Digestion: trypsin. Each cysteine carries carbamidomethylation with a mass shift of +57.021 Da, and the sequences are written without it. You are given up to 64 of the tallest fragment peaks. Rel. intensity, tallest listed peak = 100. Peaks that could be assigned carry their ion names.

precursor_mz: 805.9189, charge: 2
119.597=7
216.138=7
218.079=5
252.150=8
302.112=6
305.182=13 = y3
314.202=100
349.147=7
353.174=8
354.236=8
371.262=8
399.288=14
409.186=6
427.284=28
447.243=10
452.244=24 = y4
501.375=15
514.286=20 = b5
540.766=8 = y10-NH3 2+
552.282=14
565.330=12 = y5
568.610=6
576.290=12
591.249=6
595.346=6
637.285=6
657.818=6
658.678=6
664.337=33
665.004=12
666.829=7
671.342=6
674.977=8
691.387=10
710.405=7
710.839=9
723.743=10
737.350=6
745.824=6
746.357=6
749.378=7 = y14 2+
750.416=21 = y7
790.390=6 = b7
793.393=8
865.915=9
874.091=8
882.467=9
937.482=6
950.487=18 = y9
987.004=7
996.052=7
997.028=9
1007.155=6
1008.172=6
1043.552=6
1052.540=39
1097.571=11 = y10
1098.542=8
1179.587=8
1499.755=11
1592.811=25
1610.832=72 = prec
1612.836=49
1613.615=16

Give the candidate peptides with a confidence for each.
IIATDFEAGQIFTGK
Confidence in the match: confident

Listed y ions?
y3, y4, y5, y7, y9, y10 and y14.